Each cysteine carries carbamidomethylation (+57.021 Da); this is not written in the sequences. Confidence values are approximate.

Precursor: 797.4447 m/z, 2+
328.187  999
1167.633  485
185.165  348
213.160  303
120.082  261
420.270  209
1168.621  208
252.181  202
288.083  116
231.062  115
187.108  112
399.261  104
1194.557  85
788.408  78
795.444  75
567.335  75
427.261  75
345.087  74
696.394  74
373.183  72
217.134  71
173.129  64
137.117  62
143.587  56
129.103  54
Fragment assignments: y2 +PK[Label:13C(6)15N(2)] = 252.181; y4 +PA = 420.270; y5 +F = 567.335; y6 +E = 696.394; y7 +V = 795.444; y10 +PFQ = 1167.633; b2 +LV = 213.160; b3 +D = 328.187; b4 +V = 427.261; y1-H2O = 137.117; a2 = 185.165; a4 = 399.261; immonium F = 120.082
First choice: LVDVPFQVEFPAPK[Label:13C(6)15N(2)] 0.99
Modified residues: a heavy SILAC label on K14 | Elemental formula: C71[13C]6H116N14[15N]2O20 | Monoisotopic mass: 1592.8694 Da | Matched intensity: 75% | Source protein: Amyloid beta precursor protein binding family B member 1 (APBB1, O00213) | Measured neutral mass: 1592.875 Da

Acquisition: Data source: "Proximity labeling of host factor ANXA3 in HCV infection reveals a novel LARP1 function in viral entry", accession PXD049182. Recorded for this sample: organism: Homo sapiens; hepatitis C virus; strain: Huh7.5; material: cell lysate streptavidin pull-down; extract: biotinylated proteins, streptavidin enrichment, in-gel trypsin digest. Enzyme used for proteolysis: trypsin. Fragmentation by HCD; spectra measured on Q Exactive.